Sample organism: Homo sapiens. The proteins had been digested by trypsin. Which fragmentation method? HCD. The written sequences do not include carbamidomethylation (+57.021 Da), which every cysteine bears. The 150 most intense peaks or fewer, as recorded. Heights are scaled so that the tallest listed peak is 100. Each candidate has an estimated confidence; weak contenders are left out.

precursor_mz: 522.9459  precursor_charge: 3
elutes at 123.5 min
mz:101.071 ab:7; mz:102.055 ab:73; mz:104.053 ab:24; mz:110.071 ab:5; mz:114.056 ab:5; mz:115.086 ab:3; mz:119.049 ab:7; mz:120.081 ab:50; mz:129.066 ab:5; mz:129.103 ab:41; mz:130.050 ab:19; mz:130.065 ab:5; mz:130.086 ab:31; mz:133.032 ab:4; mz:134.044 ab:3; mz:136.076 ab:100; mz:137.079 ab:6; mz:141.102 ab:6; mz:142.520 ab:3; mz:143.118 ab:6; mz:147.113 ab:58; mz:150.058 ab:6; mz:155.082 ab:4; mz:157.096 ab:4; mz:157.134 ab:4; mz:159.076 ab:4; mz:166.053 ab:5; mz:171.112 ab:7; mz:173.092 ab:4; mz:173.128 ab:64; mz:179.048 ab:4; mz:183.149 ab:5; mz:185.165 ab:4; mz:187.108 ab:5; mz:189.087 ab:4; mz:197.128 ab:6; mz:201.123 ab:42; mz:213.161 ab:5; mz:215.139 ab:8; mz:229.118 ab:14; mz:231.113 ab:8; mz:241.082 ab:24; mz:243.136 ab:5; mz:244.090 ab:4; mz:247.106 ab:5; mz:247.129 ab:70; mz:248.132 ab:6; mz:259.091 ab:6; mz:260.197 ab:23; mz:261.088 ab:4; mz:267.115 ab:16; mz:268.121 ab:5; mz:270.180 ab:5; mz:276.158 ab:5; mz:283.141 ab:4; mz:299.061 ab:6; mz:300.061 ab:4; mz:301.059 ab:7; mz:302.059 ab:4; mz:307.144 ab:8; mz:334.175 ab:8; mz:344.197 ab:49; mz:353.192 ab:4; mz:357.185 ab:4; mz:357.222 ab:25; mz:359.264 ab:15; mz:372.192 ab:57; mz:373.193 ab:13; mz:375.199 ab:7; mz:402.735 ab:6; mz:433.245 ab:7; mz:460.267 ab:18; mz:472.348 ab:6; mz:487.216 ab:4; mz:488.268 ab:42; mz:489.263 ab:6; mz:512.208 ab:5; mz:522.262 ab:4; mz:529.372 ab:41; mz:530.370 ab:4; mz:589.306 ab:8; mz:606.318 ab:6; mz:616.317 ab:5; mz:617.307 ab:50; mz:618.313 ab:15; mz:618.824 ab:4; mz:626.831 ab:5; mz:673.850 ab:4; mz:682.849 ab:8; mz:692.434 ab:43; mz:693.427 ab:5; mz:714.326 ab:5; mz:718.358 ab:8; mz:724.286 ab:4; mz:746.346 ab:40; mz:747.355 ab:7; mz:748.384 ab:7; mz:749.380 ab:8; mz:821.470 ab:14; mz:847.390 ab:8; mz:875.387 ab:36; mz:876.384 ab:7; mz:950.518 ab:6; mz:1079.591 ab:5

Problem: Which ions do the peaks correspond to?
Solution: 147.113 (y1), 260.197 (y2), 359.264 (y3), 472.348 (y4), 529.372 (y5), 692.434 (y6), 821.470 (y7), 950.518 (y8), 357.222 (b3), 488.268 (b4), 617.307 (b5), 746.346 (b6), 875.387 (b7), 129.103 (y1-H2O), 130.086 (y1-NH3), 402.735 (y7-NH3++), 120.081 (b2-NH3++), 460.267 (a4), 718.358 (a6), 143.118 (internal GL-CO), 171.112 (internal GL), 173.128 (internal VT-CO), 185.165 (internal LV-CO), 201.123 (internal VT), 213.161 (internal LV), 241.082 (internal EE-H2O), 259.091 (internal EE), 261.088 (internal ME), 270.180 (internal GLV), 334.175 (internal YGL), 433.245 (internal YGLV), 102.055 (imm. E), 104.053 (imm. M), 136.076 (imm. Y), 137.079 (imm. Y iso1), 530.370 (y5 iso1), 618.313 (b5 iso1), 747.355 (b6 iso1), 876.384 (b7 iso1)

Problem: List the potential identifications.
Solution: RVTMEEEYGLVLK
Certainty: 0.99
Close rivals: nothing close

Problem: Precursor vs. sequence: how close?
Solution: The calculated m/z is 522.9447, so the error is +2.3 ppm.